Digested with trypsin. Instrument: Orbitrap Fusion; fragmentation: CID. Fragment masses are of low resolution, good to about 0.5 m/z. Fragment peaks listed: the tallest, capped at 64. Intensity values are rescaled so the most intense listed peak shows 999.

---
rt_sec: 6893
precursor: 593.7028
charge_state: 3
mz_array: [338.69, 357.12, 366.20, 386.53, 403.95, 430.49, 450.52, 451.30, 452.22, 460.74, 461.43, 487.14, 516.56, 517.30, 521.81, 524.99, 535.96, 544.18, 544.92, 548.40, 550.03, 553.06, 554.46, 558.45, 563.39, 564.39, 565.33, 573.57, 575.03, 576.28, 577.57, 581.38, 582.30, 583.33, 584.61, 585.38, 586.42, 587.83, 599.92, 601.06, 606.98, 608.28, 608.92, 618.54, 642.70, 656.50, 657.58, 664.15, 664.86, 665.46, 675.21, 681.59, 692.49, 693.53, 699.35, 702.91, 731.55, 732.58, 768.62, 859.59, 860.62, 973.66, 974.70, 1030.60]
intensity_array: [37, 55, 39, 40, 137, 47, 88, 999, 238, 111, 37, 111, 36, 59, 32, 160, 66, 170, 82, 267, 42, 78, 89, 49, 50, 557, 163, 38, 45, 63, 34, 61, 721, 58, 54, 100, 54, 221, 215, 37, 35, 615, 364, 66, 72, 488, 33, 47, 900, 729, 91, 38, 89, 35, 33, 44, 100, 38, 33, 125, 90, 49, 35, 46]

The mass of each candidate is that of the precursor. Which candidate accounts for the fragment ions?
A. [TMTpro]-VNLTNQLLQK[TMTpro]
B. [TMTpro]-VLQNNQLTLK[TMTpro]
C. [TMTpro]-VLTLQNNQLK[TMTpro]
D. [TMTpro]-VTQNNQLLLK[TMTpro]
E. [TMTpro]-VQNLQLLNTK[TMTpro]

C, sequence [TMTpro]-VLTLQNNQLK[TMTpro].

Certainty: 0.99
Peaks accounted for: y1 (451.30), b9++ (664.86), b8++ (608.28), y2 (564.39), y1 iso1 (452.22), precursor-H2O+++ (587.83), b7++ (544.18), y2 iso1 (565.33), y6++ (524.99), y4++ (403.95), b5 (859.59), y5++ (460.74), b6++ (487.14), b4 (731.55), y3 (692.49), b3 (618.54), y7++ (581.38), b2 (517.30), b6 (973.66), b4 iso1 (732.58), y3 iso1 (693.53), b6 iso1 (974.70)